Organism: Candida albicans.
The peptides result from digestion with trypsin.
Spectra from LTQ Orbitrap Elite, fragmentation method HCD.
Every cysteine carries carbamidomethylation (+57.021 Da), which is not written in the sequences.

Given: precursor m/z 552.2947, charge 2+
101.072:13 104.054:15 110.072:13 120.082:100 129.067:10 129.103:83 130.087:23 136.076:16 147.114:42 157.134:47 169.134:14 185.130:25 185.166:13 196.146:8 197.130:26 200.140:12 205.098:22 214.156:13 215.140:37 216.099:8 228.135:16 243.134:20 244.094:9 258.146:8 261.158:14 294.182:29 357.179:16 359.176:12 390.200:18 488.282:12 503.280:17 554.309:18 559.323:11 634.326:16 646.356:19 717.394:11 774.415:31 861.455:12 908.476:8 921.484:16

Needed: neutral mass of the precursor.
By the relation M = (m/z − 1.00728) × 2, M is 1102.575 Da.

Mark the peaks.
104.054 immonium M
129.103 y1-H2O
130.087 y1-NH3
147.114 y1
215.140 a2
243.134 b2
258.146 y2-H2O
357.179 b3
359.176 internal-NIM
390.200 y3
503.280 y4
634.326 y5
861.455 y7

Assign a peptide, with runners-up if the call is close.
IENIMINEK 0.99

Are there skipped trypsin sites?
There are none.